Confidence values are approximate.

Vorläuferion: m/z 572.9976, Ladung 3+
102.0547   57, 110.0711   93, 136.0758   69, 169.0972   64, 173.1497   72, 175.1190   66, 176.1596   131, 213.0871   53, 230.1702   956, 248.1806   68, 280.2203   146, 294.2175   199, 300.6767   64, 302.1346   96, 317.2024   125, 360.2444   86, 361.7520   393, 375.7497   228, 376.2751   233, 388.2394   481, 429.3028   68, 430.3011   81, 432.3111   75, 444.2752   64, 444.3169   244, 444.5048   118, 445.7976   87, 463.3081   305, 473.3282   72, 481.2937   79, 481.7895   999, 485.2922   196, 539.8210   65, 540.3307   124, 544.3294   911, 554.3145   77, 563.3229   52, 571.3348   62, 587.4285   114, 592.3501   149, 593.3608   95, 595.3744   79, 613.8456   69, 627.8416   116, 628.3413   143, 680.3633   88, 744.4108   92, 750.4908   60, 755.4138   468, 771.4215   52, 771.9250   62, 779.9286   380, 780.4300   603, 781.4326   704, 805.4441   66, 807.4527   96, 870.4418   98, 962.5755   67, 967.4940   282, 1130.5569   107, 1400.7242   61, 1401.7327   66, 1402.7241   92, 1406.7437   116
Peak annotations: 376.2751 y1, 463.3081 y2, 592.3501 y3, 755.4138 y4, 870.4418 y5, 967.4940 y6, 1130.5569 y7, 587.4285 b1, 294.2175 b1^2, 750.4908 b2, 375.7497 b2^2, 962.5755 b4, 481.7895 b4^2, 563.3229 b5^2, 627.8416 b6^2, 554.3145 b5-18^2, 102.0547 imm. E, 136.0758 imm. Y, 230.1702 tag ion, 628.3413 b6^2 iso1
Matches:
  (+229.16)-K(+229.16)YPDYESK(+229.16) 99%
Calculated mass: 1715.9703 Da
Matched intensity: 41%
Backbone bonds with an ion: 7 of 7
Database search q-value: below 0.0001
Protein: Hypoxia up-regulated protein 1 (Hyou1, Q63617)
Location: 530-537
Organism: Rattus norvegicus
Neutral mass: 1715.971 Da
Stretches of unproven order: none

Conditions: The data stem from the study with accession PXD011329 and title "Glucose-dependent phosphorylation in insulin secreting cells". Origin (species): Rattus norvegicus. RIPA lysis, TCEP reduction, iodoacetamide alkylation, methanol/chloroform precipitation, trypsin/LysC digestion, TMT10plex labelling and pooling, TiO2 phosphopeptide enrichment; nano RP-LC MS/MS on an LTQ Orbitrap Elite with C18 PepMap columns. For digestion, trypsin was used. Which instrument? LTQ Orbitrap Elite.